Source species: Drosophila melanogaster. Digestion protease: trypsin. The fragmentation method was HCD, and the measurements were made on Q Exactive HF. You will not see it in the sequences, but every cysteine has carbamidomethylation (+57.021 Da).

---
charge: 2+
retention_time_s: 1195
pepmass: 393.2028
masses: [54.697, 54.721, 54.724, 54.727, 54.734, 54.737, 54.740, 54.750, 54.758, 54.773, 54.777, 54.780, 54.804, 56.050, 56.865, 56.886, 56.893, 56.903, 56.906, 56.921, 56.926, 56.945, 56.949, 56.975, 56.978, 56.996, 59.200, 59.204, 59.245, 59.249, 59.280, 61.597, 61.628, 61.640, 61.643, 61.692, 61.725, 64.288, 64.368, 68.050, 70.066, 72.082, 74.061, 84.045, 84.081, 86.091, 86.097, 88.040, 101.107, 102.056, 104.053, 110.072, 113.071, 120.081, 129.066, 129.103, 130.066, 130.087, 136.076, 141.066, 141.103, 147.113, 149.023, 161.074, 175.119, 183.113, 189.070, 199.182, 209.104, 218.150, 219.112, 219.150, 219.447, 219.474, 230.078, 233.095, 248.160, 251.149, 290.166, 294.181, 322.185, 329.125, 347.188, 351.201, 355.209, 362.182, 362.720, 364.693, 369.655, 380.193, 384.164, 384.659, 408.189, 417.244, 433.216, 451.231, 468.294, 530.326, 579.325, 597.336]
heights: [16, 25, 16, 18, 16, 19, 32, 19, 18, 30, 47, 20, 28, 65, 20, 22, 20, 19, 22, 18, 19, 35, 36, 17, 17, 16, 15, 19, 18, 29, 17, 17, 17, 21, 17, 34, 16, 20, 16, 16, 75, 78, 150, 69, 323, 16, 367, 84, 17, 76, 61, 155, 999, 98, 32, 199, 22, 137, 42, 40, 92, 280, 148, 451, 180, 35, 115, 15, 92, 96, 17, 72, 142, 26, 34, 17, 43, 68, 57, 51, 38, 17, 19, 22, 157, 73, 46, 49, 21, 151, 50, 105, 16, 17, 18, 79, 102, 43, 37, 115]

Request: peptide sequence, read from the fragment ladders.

For precursor m/z 393.2028 and charge 2+: neutral mass 784.391 Da.

y ladder (C-terminus first), start = water + proton (19.018):
y1 147.113: +128.095 = K
y2 218.150: +71.037 = A
y3 355.209: +137.059 = H
y4 468.294: +113.085 = L/I
y5 597.336: +129.042 = E
MH+ minus the last y ion: 188.06 = tentatively G + M, or S + T, order unknown

The steps fix <188.06>ELHAK, where a mass stands for residues that they leave open. Mass does not tell L from I, so L stands for either.

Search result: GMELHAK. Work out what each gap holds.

Gap 188.06 -> GM (188.062)
Whole peptide: calculated 784.390 Da, measured 784.391.

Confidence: 0.99
Fragment assignments: 147.113 y1, 218.150 y2, 355.209 y3, 468.294 y4, 597.336 y5, 364.693 y6^2, 189.070 b2, 129.103 y1-18, 130.087 y1-17, 579.325 y5-18, 290.166 y5-18^2, 161.074 a2, 322.185 int. LHA, 362.182 int. ELH-18, 380.193 int. ELH, 451.231 int. ELHA, 84.045 imm E-18, 84.081 imm K-17, 86.097 imm L/I, 101.107 imm K, 102.056 imm E, 104.053 imm M, 110.072 imm H